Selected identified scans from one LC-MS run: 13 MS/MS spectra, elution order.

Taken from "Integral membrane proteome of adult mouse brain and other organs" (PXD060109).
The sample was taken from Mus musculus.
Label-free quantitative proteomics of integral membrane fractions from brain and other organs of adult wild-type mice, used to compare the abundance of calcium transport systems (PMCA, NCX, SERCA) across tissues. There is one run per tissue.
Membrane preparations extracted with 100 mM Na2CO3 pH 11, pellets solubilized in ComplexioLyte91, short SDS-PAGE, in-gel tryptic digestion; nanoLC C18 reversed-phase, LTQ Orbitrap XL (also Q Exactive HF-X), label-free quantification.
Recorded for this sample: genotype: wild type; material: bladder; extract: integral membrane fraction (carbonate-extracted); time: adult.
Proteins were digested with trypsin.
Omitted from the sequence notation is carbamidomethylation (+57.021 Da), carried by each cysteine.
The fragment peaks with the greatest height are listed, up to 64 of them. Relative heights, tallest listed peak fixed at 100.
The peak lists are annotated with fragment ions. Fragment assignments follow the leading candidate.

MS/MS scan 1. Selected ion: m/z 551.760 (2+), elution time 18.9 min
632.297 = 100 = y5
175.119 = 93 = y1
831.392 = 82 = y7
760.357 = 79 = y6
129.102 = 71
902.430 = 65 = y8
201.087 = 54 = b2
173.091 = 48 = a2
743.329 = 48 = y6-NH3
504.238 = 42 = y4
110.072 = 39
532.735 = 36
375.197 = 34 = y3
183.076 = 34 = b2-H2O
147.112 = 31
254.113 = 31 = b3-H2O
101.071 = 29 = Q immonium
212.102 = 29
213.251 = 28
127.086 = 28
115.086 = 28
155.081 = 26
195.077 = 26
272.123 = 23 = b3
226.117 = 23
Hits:
- EAAAQQEAER [near certain, 99%]

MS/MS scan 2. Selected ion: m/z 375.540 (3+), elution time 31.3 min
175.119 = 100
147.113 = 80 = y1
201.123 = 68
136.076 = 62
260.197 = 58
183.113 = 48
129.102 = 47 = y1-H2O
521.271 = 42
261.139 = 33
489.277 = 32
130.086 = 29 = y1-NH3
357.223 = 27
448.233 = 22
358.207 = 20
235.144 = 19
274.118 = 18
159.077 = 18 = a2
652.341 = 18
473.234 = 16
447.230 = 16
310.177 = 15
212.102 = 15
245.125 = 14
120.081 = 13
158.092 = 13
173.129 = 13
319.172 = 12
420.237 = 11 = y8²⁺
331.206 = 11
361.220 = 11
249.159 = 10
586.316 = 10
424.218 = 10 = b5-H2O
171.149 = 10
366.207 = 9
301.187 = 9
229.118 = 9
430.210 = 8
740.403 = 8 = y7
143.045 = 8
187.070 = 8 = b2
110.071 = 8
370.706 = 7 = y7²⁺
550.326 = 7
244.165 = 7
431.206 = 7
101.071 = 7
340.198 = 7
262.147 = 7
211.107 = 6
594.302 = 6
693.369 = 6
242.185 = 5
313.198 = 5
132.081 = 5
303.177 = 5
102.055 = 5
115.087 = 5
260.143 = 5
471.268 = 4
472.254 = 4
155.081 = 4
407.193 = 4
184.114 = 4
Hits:
- DAVVGRPPADK [very likely, 90%]

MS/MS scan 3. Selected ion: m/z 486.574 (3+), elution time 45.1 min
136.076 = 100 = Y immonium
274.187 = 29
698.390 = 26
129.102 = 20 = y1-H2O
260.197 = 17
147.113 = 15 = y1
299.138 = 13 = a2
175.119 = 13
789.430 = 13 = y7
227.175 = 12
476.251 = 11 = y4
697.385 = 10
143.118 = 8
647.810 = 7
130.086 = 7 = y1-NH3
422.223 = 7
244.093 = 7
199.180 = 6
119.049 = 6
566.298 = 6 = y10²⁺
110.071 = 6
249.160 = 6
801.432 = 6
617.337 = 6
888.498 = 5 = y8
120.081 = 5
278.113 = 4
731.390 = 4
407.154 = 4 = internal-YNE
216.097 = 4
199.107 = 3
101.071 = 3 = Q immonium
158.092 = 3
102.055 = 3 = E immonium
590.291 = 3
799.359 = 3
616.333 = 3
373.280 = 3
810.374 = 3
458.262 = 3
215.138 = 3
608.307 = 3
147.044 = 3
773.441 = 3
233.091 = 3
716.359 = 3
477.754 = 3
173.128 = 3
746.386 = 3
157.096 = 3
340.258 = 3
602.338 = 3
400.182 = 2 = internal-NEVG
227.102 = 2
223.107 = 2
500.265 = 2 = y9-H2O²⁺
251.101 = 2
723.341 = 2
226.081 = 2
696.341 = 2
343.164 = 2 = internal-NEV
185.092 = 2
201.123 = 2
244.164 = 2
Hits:
- YYNEVGQKPTMK [very likely, 90%]

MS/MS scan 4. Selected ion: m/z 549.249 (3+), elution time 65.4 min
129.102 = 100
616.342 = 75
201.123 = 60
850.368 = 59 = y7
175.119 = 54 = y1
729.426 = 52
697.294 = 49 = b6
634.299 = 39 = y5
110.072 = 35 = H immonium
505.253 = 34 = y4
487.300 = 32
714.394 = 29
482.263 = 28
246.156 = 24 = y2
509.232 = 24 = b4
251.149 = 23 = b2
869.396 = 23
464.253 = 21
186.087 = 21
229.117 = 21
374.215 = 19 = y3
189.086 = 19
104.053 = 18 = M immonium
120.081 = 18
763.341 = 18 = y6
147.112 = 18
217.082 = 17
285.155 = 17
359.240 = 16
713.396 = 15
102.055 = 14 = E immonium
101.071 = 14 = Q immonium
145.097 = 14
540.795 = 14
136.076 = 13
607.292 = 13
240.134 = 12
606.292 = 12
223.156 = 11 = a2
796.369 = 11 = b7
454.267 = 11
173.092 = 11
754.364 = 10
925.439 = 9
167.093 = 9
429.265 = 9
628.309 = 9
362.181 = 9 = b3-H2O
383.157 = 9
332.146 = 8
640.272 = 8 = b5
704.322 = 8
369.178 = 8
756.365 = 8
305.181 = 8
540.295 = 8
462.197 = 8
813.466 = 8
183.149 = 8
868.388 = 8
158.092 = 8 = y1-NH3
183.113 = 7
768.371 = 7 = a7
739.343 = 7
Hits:
- HLEEMGVSEEMQAR [near certain, 99%]

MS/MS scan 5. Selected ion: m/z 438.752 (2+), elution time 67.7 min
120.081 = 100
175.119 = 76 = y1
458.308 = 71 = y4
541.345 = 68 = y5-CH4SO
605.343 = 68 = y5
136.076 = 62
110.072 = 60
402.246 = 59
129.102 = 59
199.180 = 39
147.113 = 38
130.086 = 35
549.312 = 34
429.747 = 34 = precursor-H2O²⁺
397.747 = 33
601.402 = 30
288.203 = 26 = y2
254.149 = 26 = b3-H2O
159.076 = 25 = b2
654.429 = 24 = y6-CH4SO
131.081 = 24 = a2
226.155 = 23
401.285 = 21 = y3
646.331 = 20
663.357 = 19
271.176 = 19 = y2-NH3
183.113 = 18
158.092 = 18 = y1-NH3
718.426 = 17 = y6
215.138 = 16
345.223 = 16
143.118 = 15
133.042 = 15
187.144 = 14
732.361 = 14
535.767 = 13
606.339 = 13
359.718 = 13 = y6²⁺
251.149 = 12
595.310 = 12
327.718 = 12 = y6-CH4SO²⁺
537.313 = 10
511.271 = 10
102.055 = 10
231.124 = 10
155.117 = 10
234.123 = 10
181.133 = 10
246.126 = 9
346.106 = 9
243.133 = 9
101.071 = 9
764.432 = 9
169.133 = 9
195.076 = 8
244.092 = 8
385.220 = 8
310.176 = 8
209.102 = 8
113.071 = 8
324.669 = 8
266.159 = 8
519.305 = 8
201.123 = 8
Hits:
- GTIM(ox)GILR [near certain, 99%]

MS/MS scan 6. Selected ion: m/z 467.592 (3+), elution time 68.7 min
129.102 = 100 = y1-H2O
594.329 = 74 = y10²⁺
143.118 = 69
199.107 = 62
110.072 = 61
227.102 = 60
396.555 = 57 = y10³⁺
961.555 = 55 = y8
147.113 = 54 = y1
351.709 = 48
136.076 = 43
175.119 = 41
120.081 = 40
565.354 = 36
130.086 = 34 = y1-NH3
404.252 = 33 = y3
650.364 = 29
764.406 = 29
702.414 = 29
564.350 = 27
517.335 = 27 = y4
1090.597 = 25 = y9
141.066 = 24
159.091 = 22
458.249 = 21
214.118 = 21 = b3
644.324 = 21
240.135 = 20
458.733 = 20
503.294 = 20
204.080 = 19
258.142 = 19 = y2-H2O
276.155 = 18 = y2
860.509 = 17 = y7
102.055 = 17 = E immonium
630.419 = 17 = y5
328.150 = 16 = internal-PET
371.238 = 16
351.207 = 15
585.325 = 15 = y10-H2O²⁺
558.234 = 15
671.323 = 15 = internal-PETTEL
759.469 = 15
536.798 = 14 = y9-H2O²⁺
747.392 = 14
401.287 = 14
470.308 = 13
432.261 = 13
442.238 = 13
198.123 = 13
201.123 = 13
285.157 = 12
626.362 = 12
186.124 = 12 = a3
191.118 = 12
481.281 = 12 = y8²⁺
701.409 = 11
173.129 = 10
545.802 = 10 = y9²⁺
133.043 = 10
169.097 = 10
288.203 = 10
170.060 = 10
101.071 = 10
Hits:
- GGVPETTELLKEK [near certain, 99%]

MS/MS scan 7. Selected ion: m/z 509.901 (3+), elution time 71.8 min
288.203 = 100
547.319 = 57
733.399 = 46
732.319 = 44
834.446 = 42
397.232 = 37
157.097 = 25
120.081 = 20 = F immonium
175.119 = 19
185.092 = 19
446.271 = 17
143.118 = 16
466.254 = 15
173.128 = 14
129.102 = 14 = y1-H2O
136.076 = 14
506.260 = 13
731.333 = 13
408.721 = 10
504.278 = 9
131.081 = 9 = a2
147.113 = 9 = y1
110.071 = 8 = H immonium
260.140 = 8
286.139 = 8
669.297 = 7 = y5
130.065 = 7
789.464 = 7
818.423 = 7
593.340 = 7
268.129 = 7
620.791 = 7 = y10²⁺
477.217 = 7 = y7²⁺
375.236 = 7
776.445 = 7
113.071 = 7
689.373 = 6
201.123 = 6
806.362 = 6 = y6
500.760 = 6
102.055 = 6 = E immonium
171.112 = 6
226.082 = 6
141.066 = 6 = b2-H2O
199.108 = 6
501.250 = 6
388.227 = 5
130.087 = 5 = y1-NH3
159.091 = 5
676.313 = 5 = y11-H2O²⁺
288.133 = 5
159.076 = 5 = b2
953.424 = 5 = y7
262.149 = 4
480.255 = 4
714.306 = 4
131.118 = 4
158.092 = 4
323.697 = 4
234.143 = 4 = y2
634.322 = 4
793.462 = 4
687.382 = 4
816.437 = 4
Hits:
- GTESSIFHCQFSK [very likely, 90%]

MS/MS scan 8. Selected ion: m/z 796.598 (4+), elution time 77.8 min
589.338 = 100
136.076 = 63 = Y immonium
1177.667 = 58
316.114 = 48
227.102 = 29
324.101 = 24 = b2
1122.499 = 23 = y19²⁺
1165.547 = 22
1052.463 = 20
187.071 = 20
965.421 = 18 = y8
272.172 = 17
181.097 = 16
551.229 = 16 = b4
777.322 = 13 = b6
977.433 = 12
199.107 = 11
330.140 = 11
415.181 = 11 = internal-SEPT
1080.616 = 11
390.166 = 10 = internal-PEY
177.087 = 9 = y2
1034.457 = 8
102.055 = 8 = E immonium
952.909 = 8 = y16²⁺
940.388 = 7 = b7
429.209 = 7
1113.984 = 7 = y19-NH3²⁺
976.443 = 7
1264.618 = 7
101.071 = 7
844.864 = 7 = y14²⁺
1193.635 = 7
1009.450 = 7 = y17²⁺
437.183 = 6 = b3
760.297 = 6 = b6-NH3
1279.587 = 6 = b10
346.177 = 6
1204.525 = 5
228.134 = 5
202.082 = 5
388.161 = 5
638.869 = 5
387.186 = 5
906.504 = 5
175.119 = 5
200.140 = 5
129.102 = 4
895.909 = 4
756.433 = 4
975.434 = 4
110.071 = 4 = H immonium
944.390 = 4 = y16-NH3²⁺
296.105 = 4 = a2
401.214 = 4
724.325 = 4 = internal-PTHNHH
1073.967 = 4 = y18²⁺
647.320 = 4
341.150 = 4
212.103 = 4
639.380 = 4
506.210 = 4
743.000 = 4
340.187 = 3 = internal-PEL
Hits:
- YCLNPEYPELSEPTHNHHPHNYYNSA [very likely, 90%]
Probable co-eluting peptide: SNQVLSGNEEDFVR [z=2] - y1 175.119, b2 202.082, b3 330.140, b4 429.209, y9 1052.463, y10 1165.547, y11 1264.618

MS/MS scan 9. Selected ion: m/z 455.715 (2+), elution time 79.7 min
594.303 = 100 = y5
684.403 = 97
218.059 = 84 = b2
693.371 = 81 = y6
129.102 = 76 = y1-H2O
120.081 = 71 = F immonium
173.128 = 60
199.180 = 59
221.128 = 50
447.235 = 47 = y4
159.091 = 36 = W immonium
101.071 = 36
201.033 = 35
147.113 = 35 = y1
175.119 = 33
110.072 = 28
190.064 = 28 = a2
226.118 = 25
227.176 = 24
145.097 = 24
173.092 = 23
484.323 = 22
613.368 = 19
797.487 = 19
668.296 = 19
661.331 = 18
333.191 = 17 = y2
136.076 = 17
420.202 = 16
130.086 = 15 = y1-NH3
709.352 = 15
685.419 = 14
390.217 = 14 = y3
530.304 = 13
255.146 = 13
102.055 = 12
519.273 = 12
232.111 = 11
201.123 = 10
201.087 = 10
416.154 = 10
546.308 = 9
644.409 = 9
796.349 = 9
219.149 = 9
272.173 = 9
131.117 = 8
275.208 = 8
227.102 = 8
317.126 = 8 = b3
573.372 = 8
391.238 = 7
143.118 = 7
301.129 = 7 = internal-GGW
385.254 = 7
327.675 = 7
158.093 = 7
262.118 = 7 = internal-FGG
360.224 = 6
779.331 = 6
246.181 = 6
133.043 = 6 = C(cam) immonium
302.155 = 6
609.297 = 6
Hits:
- GCVFGGWK [near certain, 99%]

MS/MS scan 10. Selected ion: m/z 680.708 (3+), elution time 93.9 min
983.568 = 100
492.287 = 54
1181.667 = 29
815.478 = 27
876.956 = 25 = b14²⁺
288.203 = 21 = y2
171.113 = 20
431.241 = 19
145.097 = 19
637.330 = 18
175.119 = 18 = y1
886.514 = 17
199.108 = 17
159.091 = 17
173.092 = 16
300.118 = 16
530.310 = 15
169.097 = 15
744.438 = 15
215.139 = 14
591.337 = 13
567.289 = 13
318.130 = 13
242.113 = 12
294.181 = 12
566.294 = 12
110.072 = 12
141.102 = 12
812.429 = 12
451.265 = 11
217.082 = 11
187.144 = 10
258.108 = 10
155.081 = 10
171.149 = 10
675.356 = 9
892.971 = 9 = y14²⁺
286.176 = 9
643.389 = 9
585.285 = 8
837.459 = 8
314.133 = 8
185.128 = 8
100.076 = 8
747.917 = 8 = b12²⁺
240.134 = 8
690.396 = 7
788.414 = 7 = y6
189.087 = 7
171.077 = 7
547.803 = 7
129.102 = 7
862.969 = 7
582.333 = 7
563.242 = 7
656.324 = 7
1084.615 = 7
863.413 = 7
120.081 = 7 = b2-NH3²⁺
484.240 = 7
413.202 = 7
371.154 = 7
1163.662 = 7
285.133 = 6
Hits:
- VRELERENLLLEEELR [very likely, 90%]
Probable co-eluting peptide: ATSETLAADPTPAATIVHFK [z=3] - b2 173.092, y2 294.181, y3 431.241, y4 530.310, y5 643.389, y6 744.438, y7 815.478, y8 886.514, y9 983.568, y10 1084.615, y11 1181.667

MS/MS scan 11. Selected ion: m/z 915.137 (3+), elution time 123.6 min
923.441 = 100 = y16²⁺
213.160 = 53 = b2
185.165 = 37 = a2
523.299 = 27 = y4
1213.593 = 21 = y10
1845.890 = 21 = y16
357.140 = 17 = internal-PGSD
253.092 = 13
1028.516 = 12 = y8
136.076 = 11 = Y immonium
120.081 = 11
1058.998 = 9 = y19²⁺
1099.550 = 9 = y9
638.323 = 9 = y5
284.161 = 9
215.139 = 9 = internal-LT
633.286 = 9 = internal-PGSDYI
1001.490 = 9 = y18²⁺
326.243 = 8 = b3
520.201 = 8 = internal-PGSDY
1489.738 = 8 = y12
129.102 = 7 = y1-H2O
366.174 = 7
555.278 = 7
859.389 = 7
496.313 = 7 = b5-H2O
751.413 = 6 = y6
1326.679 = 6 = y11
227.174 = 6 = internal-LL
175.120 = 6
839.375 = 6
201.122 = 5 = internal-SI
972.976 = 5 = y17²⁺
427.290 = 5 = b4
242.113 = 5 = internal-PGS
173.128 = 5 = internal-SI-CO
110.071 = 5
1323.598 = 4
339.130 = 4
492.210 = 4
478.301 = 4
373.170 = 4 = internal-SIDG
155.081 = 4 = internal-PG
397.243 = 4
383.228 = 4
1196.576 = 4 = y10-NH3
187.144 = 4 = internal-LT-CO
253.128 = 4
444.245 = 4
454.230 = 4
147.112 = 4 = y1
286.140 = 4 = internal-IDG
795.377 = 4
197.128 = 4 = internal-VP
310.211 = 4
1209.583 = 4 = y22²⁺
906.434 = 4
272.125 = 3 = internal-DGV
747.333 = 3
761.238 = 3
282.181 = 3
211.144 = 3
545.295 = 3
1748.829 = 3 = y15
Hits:
- VLLTSIDGVPGSDYINANYIDGYRK [near certain, 99%]

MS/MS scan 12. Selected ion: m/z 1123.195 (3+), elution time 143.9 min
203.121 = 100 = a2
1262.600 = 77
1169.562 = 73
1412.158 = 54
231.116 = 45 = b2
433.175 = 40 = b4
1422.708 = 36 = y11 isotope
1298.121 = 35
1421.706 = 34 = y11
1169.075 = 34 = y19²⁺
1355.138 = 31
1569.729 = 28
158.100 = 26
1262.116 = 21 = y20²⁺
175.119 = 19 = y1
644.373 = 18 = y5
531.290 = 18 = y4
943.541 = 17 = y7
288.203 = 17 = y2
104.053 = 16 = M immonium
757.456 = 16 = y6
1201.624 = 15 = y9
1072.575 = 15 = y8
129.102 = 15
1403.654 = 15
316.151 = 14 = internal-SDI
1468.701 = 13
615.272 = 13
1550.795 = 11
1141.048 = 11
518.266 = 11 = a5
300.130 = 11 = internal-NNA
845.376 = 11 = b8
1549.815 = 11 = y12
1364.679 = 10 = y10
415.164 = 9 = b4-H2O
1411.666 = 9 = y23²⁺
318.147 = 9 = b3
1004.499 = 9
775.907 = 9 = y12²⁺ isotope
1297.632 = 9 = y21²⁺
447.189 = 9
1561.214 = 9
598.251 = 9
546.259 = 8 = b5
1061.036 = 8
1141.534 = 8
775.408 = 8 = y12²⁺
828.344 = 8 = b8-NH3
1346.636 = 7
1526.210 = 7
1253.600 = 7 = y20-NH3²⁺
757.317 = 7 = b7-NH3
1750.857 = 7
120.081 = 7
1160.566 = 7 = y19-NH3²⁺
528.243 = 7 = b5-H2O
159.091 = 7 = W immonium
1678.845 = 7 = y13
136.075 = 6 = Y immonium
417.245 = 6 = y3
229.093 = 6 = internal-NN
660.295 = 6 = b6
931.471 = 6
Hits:
- MVSDINNAWGCLEQAEKGYEEWLLNEIR [near certain, 99%]

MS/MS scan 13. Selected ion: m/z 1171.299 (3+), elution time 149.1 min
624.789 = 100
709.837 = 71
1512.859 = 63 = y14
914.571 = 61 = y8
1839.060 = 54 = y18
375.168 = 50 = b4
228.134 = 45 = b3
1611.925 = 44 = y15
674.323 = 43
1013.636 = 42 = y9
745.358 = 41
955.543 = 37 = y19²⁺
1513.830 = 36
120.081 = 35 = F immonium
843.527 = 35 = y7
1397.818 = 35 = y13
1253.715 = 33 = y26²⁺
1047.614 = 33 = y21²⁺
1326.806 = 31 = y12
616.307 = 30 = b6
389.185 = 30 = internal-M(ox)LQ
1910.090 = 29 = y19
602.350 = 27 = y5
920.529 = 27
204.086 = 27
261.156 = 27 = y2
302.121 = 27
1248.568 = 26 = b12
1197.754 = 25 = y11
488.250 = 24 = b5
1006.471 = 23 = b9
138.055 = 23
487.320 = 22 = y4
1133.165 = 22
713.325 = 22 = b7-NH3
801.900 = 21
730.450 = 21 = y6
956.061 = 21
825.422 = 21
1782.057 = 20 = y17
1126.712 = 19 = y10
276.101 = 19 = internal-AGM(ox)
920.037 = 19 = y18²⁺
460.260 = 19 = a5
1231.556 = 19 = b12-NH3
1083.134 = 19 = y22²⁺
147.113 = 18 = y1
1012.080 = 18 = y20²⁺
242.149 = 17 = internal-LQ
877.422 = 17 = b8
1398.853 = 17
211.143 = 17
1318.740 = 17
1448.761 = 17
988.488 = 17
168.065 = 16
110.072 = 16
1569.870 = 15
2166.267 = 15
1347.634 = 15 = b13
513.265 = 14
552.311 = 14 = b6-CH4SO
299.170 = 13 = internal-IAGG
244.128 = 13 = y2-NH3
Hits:
- VAGM(ox)LQNFEGNAVAAIAGGLVDAEALVALKDLLNK [near certain, 99%]